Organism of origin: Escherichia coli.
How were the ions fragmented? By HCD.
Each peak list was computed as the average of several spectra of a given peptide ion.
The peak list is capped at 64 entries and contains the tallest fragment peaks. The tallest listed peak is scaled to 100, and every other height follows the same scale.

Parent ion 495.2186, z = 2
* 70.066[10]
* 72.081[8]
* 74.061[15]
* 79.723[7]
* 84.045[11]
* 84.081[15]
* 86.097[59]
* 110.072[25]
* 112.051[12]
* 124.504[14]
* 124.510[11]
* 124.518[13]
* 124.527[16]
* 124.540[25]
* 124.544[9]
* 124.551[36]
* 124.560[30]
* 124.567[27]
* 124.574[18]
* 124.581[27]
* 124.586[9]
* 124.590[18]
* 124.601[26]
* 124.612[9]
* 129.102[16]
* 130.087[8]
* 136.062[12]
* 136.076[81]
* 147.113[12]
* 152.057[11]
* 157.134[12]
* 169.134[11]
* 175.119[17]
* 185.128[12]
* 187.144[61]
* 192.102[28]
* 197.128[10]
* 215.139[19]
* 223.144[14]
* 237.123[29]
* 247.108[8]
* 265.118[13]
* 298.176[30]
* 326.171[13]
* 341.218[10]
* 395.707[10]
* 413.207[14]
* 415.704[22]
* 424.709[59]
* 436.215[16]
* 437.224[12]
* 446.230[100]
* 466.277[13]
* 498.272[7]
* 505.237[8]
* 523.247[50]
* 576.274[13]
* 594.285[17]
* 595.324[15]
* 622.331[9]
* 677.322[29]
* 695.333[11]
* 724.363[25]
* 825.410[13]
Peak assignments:
175.119	y1
436.215	y4
523.247	y5
594.285	y6
215.139	b2
505.237	y5-H2O
576.274	y6-H2O
677.322	y7-H3PO4
395.707	y8-H3PO4++
197.128	b2-H2O
298.176	b3-H3PO4
74.061	a1
187.144	a2
446.230	p-H3PO4++
86.097	immonium L/I
Best match: TLT[+79.9663]ASSSSR, moderate; alternatively T[+79.9663]LTASSSSR, very low
These differ only in where the modification sits.
Protein: Orotidine 5'-phosphate decarboxylase (pyrF, P08244)
Location: 2-10
Protein's organism: Escherichia coli